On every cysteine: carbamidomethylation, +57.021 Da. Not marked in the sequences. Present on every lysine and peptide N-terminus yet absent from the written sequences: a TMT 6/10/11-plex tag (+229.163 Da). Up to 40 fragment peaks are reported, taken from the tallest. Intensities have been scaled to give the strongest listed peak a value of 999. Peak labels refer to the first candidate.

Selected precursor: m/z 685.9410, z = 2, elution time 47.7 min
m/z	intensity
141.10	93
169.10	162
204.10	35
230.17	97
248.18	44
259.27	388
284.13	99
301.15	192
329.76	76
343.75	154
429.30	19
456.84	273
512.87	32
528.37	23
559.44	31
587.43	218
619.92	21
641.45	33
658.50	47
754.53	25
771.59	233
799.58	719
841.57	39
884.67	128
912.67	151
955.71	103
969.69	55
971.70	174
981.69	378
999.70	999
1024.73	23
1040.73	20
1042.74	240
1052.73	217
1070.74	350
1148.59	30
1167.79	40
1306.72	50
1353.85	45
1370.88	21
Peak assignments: 204.10 y2 +AN, 301.15 y3 +P, 587.43 b1 +K, 799.58 b3 +VI, 912.67 b4 +I, 456.84 b4²⁺, 999.70 b5 +S, 1070.74 b6 +A, 1167.79 b7 +P, 619.92 b8²⁺ +A, 284.13 y3-NH3, 981.69 b5-H2O, 1052.73 b6-H2O, 559.44 a1, 658.50 a2, 771.59 a3, 884.67 a4, 971.70 a5, 1042.74 a6, 1370.88 precursor, 141.10 internal-AP-CO, 169.10 internal-AP, 230.17 intact tag
Best match: KVIISAPAN (0.99)
Modifications: only the fixed ones
Molecular formula: C57[13C]8H113N13[15N]2O16
Calculated monoisotopic mass: 1369.8699 Da
Error: -1.8 ppm
Explained intensity: 81%
Cleavages seen: 7 of 8
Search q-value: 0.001
Source protein: Glyceraldehyde-3-phosphate dehydrogenase 1 (gapA, P09124)
Position in protein: 116-124
Protein's organism: Bacillus subtilis
Peptide ends: one end was not made by the enzyme
Order not shown by the fragments: V2-I3

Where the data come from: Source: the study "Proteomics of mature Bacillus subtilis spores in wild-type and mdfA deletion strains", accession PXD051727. Sample: Bacillus subtilis PY79. Peptides were generated by digestion with trypsin. Mass spectrometer: Orbitrap Fusion.